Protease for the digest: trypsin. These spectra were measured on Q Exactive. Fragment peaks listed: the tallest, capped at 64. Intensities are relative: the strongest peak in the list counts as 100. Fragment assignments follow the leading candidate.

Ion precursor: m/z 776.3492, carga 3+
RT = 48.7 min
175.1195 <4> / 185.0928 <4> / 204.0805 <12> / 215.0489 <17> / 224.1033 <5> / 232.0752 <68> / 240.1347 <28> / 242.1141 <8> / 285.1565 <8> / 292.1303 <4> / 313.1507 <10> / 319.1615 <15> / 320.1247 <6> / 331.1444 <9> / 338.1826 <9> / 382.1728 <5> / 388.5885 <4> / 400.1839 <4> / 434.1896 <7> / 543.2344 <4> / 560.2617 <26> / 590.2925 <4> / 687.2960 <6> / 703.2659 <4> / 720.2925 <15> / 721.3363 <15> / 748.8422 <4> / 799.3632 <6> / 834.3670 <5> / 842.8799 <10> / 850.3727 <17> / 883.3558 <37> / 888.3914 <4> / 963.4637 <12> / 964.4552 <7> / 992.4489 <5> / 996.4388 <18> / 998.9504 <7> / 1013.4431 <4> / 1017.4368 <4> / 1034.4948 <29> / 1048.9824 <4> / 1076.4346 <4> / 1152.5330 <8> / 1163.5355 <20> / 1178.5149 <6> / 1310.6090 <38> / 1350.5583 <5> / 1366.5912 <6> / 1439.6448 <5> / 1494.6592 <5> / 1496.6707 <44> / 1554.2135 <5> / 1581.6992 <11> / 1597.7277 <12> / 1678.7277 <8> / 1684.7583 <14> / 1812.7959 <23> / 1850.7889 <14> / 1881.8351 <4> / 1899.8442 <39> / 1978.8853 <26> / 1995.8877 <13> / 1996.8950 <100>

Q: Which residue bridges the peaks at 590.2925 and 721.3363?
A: The residue mass of methionine (M) is 131.0405, which matches the gap of 131.0438.

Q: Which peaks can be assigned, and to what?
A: 319.1615 [y3], 434.1896 [y4], 590.2925 [y5], 721.3363 [y6], 850.3727 [y7], 963.4637 [y8], 1034.4948 [y9], 1163.5355 [y10], 1310.6090 [y11], 1439.6448 [y12], 1496.6707 [y13], 748.8422 [y13(2+)], 1597.7277 [y14], 799.3632 [y14(2+)], 1684.7583 [y15], 842.8799 [y15(2+)], 1812.7959 [y17], 1899.8442 [y18], 1996.8950 [y19], 998.9504 [y19(2+)], 232.0752 [b2], 331.1444 [b3], 888.3914 [b10], 1017.4368 [b11], 834.3670 [y15-NH3(2+)], 1881.8351 [y18-H2O], 1978.8853 [y19-H2O], 996.4388 [b19-NH3(2+)], 204.0805 [a2], 185.0928 [internal-PS], 224.1033 [internal-PSG-H2O], 242.1141 [internal-PSG], 313.1507 [internal-PSGA], 400.1839 [internal-PSGAS]

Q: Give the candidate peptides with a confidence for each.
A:
#1 AC(cam)VPSGASTGEFEALEMRDGDK | almost certain